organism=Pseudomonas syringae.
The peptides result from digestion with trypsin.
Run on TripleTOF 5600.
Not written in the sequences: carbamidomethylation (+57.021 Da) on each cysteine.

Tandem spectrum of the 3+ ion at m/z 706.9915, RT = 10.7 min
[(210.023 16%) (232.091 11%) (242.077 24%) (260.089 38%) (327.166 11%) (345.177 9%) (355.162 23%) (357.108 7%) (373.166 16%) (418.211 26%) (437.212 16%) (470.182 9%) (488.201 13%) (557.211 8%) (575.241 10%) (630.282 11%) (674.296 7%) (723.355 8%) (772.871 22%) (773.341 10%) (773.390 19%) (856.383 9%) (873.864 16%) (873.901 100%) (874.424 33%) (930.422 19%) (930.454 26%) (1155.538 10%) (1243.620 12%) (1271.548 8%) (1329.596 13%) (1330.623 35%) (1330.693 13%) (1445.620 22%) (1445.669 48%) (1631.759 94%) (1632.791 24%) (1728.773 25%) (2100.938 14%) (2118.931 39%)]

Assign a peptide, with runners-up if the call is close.
DGSLDSVDSAALDSRPDQDR
Conf.: very strong
Alternative assignments: -

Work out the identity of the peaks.
873.901 (y16^2) | 1631.759 (y15) | 1445.669 (y13) | 260.089 (b3) | 1330.623 (y12) | 418.211 (y3) | 930.454 (y17^2) | 1728.773 (y16-18) | 242.077 (b3-18) | 355.162 (b4-18) | 772.871 (y14^2) | 437.212 (y7^2) | 373.166 (b4) | 488.201 (b5) | 1243.620 (y11) | 232.091 (a3) | 630.282 (y5) | 575.241 (b6) | 1155.538 (y10-17) | 345.177 (a4) | 856.383 (y7-17) | 470.182 (b5-18) | 557.211 (b6-18) | 674.296 (b7)

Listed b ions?
b3, b4, b5, b6 and b7.

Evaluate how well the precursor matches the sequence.
The mass error is +3.1 ppm, as the calculated m/z is 706.9893.